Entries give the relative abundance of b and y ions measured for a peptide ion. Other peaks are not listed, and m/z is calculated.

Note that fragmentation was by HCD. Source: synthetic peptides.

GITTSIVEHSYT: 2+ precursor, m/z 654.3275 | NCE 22
```
120.066 (41.9) y1;
171.113 (43.0) b2;
272.160 (43.2) b3;
283.129 (11.0) y2;
373.208 (10.7) b4;
460.240 (16.9) b5;
469.751 (7.3) b9^2;
507.220 (18.2) y4;
513.267 (8.0) b10^2;
518.751 (4.5) y9^2;
569.275 (61.2) y10^2;
573.324 (23.2) b6;
594.798 (32.0) b11^2;
672.393 (7.2) b7;
735.331 (93.9) y6;
801.435 (7.0) b8;
848.415 (66.8) y7;
935.447 (100.0) y8;
938.494 (12.2) b9;
1025.526 (48.8) b10;
1036.495 (79.6) y9;
1137.542 (84.6) y10;
1188.589 (54.3) b11
```

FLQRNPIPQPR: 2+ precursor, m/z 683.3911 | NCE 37
```
175.119 (22.1) y1;
261.160 (16.7) b2;
272.172 (28.3) y2;
330.185 (9.8) b5^2;
378.711 (11.6) b6^2;
389.218 (4.6) b3;
400.230 (4.1) y3;
435.253 (1.6) b7^2;
483.780 (1.9) b8^2;
489.286 (5.5) y8^2;
497.283 (65.9) y4;
545.319 (29.9) b4;
553.315 (7.1) y9^2;
609.857 (4.6) y10^2;
610.367 (11.0) y5;
659.362 (41.3) b5;
707.420 (100.0) y6;
756.415 (8.9) b6;
821.463 (52.5) y7;
869.499 (47.8) b7;
966.552 (1.6) b8;
1094.611 (29.0) b9;
1191.663 (2.3) b10
```

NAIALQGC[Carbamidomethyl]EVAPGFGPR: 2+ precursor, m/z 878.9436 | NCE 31
```
175.119 (3.0) y1;
186.087 (39.5) b2;
272.172 (5.1) y2;
299.171 (100.0) b3;
329.193 (15.9) y3;
370.208 (59.1) b4;
476.262 (9.6) y4;
483.293 (10.7) b5;
533.283 (5.6) y5;
611.351 (5.7) b6;
630.336 (68.0) y6;
637.801 (3.1) y12^2;
668.373 (4.1) b7;
701.373 (31.9) y7;
800.441 (21.0) y8;
929.484 (16.6) y9;
1089.515 (19.8) y10;
1146.536 (83.2) y11;
1274.595 (54.8) y12;
1387.679 (29.3) y13;
1458.716 (46.8) y14
```

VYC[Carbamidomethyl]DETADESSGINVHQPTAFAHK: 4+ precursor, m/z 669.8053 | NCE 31
```
147.113 (14.4) y1;
284.172 (20.5) y2;
346.182 (3.6) y9^3;
355.209 (9.1) y3;
379.205 (5.0) y10^3;
386.211 (3.9) y7^2;
502.277 (5.2) y4;
518.770 (15.2) y9^2;
568.304 (8.4) y10^2;
573.314 (6.7) y5;
625.325 (53.8) y11^2;
670.661 (9.9) y19^3;
681.867 (23.0) y12^2;
710.378 (78.1) y13^2;
753.894 (92.3) y14^2;
768.287 (20.4) b6;
771.415 (68.9) y7;
797.410 (100.0) y15^2;
861.932 (21.9) y16^2;
899.473 (11.1) y8;
919.445 (29.4) y17^2;
954.351 (23.0) b8;
954.964 (8.8) y18^2;
1036.532 (25.3) y9;
1135.601 (5.6) y10
```

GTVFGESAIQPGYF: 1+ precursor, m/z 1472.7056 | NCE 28
```
166.086 (1.4) y1;
258.145 (3.7) b3;
329.150 (6.2) y2;
386.171 (4.0) y3;
405.213 (7.2) b4;
462.235 (3.3) b5;
483.224 (100.0) y4;
591.277 (20.2) b6;
611.282 (38.3) y5;
678.309 (10.3) b7;
724.366 (2.6) y6;
749.346 (39.2) b8;
862.430 (38.4) b9;
990.489 (31.4) b10;
1087.542 (3.3) b11;
1144.563 (3.6) b12;
1215.568 (1.6) y11;
1307.627 (6.4) b13
```

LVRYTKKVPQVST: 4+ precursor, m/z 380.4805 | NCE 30
```
120.066 (100.0) y1;
185.134 (3.2) b3^2;
207.098 (10.5) y2;
213.160 (10.2) b2;
297.192 (5.5) b7^3;
317.190 (2.0) b5^2;
330.215 (5.4) b8^3;
362.566 (10.8) b9^3;
369.261 (16.4) b3;
405.252 (25.0) b10^3;
438.275 (54.6) b11^3;
445.285 (21.5) b7^2;
467.286 (7.9) b12^3;
494.295 (9.2) y9^2;
494.819 (49.9) b8^2;
532.324 (7.9) b4;
543.345 (17.4) b9^2;
607.374 (98.0) b10^2;
633.372 (29.4) b5;
656.909 (10.2) b11^2;
761.467 (22.5) b6;
988.630 (14.7) b8
```